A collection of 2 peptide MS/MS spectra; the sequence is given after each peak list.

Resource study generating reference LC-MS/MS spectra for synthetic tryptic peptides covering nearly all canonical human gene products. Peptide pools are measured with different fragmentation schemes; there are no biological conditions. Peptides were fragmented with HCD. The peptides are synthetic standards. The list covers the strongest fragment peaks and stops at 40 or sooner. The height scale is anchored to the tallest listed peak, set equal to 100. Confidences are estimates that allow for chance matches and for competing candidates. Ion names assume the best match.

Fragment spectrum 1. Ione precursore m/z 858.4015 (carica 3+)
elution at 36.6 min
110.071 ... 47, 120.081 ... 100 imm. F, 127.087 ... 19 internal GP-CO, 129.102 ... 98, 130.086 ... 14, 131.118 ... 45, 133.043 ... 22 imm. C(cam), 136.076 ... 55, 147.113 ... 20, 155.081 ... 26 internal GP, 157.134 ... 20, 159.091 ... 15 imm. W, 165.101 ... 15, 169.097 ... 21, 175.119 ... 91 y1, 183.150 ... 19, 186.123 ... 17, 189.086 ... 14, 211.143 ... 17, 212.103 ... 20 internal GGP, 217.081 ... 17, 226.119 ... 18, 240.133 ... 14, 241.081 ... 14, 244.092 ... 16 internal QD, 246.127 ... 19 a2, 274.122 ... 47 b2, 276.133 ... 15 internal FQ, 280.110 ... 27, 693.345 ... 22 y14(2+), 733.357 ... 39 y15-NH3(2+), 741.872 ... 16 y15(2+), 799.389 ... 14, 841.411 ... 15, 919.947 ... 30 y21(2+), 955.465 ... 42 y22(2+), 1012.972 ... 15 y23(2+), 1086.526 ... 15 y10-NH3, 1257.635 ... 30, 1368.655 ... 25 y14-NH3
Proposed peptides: {"LC(+57.02)FQDAGGGAGGPPGGAGGAGGTWWRR": 0.90}

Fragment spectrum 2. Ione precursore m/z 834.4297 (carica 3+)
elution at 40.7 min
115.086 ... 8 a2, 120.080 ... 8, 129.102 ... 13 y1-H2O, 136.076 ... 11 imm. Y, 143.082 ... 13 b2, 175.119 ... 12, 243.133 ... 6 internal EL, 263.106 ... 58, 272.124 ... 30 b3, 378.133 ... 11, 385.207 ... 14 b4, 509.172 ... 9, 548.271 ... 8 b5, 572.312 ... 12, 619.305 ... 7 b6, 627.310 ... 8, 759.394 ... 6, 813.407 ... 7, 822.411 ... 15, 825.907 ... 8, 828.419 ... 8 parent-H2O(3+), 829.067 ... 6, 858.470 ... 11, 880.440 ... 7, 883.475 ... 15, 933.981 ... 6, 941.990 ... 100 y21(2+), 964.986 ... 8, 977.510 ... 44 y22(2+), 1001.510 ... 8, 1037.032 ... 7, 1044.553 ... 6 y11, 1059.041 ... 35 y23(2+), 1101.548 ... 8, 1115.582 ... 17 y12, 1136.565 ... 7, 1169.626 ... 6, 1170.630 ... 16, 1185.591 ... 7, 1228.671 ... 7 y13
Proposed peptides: {"AAELYAPASAAAADLANSNAGAAVGRK": 0.90}